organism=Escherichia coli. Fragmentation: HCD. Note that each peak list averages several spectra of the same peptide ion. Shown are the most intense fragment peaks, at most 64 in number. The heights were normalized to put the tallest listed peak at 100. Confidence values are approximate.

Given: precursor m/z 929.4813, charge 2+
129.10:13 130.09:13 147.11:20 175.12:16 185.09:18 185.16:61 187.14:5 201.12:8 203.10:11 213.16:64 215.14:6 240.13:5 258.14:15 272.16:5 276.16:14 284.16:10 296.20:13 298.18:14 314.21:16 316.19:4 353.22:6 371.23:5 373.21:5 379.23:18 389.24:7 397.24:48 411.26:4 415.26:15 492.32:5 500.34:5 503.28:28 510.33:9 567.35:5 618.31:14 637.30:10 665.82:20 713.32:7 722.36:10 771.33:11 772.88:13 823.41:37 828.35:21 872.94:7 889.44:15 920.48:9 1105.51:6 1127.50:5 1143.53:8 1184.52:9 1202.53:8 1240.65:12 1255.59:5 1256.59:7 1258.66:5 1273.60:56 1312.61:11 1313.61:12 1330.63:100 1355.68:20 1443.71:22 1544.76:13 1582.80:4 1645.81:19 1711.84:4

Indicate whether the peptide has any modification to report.
Yes, list deamidation on N13.

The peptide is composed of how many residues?
17 amino acid residues.

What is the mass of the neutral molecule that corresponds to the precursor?
(m/z − 1.00728) × 2 = 1856.948 Da.

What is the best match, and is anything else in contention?
IVTTLGPATDRDN[+0.9840]NLEK (very high)

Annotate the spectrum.
y12 1330.63
b2 213.16
a2 185.16
y11 1273.60
b4-H2O 397.24
y15(2+) 823.41
y4 503.28
y13 1443.71
y12(2+) 665.82
b13 1355.68
y1 147.11
y15 1645.81
internal-TT-H2O 185.09
b3 314.21
y7 889.44
b4 415.26
y2-H2O 258.14
y5 618.31
internal-TTL-H2O 298.18
y2 276.16
y14(2+) 772.88
b3-H2O 296.20
y1-NH3 130.09
y1-H2O 129.10
y14 1544.76
y12-NH3 1313.61
b12 1240.65
y12-H2O 1312.61
internal-TT 203.10
y13(2+) 722.36
y11(2+) 637.30
precursor-H2O(2+) 920.48
b5-H2O 510.33
internal-VT 201.12
y16(2+) 872.94
y3 389.24
y11-H2O M+1 1256.59
internal-TL 215.14
y9 1105.51
y11-H2O 1255.59
internal-TTLG 373.21
internal-TLG 272.16
y3-H2O 371.23
internal-TL-CO 187.14
b6-H2O 567.35
b16 1711.84
internal-TTL 316.19
b15 1582.80

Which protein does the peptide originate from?
Pyruvate kinase II (pykA, P21599), residues 10 to 26.

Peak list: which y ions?
y1, y2, y3, y4, y5, y7, y9, y11, y12, y13, y14, y15 and y16.

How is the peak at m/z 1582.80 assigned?
m/z 1582.80 corresponds to b15, i.e. the first 15 residues (IVTTLGPATDRDNNL), charge 1+.

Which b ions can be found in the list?
b2, b3, b4, b12, b13, b15 and b16.